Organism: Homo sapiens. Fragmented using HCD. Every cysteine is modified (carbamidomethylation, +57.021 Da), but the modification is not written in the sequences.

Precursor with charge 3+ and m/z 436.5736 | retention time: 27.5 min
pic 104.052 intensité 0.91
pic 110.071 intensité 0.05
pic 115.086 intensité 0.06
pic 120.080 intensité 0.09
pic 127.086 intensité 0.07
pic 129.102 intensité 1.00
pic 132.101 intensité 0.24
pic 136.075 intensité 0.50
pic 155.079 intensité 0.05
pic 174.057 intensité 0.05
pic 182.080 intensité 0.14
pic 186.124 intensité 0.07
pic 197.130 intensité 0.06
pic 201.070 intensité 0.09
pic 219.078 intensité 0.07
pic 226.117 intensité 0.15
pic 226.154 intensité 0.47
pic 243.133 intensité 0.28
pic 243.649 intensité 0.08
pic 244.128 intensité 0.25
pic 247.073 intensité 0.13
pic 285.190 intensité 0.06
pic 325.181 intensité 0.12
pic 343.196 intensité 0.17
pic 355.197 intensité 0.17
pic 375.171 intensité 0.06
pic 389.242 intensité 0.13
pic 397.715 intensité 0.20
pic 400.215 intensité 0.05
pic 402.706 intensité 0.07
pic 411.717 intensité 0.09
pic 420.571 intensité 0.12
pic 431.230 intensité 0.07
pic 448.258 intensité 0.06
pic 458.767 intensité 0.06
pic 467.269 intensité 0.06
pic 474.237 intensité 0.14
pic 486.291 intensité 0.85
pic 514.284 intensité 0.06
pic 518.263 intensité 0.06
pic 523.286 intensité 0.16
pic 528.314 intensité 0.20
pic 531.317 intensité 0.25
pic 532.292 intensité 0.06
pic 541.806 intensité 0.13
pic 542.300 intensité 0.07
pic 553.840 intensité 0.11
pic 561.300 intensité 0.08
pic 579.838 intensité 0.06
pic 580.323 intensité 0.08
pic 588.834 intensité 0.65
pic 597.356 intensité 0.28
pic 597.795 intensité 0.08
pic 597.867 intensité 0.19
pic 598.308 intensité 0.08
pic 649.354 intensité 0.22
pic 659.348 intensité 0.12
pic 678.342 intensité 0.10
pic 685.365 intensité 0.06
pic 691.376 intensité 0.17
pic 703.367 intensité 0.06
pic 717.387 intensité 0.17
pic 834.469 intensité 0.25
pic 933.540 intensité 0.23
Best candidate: MDKVGKYPKEL
How sure: 99%
Alternative assignments: none in contention
Mods: none | Precursor mass error: +2.6 ppm | Cleavages seen: 8 of 10 | Source protein: Complement C3 (C3, P01024) | Position in protein: 680-690 | Protein's organism: Homo sapiens | Order taken from the database: G5-K6, K9-E10
Identified fragments:
m/z 104.052: imm M
m/z 132.101: y1
m/z 136.075: imm Y
m/z 186.124: internal-GK
m/z 219.078: a2
m/z 226.154: internal-PK
m/z 243.133: y2-18
m/z 243.649: y4^2
m/z 244.128: internal-DK
m/z 247.073: b2
m/z 285.190: internal-KVG
m/z 325.181: y5^2
m/z 343.196: internal-DKV
m/z 355.197: internal-PKE
m/z 375.171: b3
m/z 389.242: y3
m/z 400.215: internal-DKVG
m/z 402.706: b7-18^2
m/z 411.717: b7^2
m/z 458.767: y8-17^2
m/z 467.269: y8^2
m/z 474.237: b4
m/z 486.291: y4
m/z 518.263: internal-YPKE
m/z 531.317: y9^2
m/z 579.838: y10-18^2
m/z 580.323: y10-17^2
m/z 588.834: y10^2
m/z 649.354: y5
m/z 659.348: b6
m/z 834.469: y7
m/z 933.540: y8